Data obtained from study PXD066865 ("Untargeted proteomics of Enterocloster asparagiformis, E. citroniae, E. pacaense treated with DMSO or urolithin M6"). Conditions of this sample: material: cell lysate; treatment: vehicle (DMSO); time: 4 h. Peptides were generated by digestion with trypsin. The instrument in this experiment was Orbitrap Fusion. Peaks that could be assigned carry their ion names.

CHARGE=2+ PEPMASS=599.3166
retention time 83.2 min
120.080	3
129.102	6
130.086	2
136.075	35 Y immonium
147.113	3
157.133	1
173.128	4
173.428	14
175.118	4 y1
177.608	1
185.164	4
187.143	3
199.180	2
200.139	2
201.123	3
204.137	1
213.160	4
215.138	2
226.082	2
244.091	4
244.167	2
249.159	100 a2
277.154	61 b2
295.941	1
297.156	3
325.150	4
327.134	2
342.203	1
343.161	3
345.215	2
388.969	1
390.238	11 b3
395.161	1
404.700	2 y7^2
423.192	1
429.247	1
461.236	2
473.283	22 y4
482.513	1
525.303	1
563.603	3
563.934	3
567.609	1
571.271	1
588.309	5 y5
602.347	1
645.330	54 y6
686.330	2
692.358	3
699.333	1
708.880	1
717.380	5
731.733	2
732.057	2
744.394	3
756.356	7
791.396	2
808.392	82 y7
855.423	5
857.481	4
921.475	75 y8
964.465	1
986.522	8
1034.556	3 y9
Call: YIIYGDGQIR - near certain, 99%
Modifications: none
Theoretical neutral mass: 1196.6190 Da
Precursor mass error: -0.3 ppm
Bonds covered: 7 of 9
Precursor neutral mass: 1196.619 Da
Residues whose order the peaks leave open: G7-I9